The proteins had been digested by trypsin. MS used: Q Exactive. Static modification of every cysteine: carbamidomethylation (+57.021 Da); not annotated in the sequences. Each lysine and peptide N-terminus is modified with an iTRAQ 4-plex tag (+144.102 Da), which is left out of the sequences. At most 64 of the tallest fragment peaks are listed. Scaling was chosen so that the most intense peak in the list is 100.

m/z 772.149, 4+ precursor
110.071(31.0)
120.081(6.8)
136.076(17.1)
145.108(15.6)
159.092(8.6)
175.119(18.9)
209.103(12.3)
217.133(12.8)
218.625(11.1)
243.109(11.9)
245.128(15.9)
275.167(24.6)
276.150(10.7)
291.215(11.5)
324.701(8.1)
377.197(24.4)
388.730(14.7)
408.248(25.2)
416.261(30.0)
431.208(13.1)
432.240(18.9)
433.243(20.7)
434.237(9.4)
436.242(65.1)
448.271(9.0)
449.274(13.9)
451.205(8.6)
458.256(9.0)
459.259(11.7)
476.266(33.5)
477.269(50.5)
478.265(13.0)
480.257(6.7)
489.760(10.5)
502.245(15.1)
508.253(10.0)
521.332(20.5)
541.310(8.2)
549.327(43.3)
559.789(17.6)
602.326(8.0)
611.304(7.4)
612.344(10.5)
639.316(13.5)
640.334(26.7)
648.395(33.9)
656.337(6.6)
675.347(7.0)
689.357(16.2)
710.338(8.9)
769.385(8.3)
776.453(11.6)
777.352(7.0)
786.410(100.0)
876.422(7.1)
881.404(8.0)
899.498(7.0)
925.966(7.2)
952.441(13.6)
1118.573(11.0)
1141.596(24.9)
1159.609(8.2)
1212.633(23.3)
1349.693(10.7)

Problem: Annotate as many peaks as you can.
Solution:
- 175.12: y1
- 416.26: y3
- 602.33: y5
- 689.36: y6
- 786.41: y7
- 899.50: y8
- 1141.60: y11
- 1212.63: y12
- 1349.69: y13
- 675.35: y13(2+)
- 925.97: y17(2+)
- 436.24: b3
- 218.63: b3(2+)
- 549.33: b4
- 275.17: b4(2+)
- 648.40: b5
- 324.70: b5(2+)
- 776.45: b6
- 388.73: b6(2+)
- 489.76: b8(2+)
- 769.39: y7-17
- 1118.57: b10-18
- 559.79: b10-18(2+)
- 408.25: a3
- 521.33: a4
- 209.10: internal-AH
- 217.13: internal-PF-28
- 243.11: internal-AGN
- 245.13: internal-PF
- 431.21: internal-PFW
- 502.25: internal-PFWA
- 710.34: internal-PFWAHA
- 110.07: imm(H)
- 120.08: imm(F)
- 159.09: imm(W)
- 145.11: cleaved tag

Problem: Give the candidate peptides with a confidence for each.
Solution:
  GPHLVQSDGTVPFWAHAGNAIPSADQIR, confident

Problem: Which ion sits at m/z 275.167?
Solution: The peak at m/z 275.167 comes from b4(2+), that is, the first 4 residues (GPHL), charge 2+.

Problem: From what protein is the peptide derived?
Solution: Protein ERGIC-53 (Lman1, Q9D0F3), residues 62 to 89.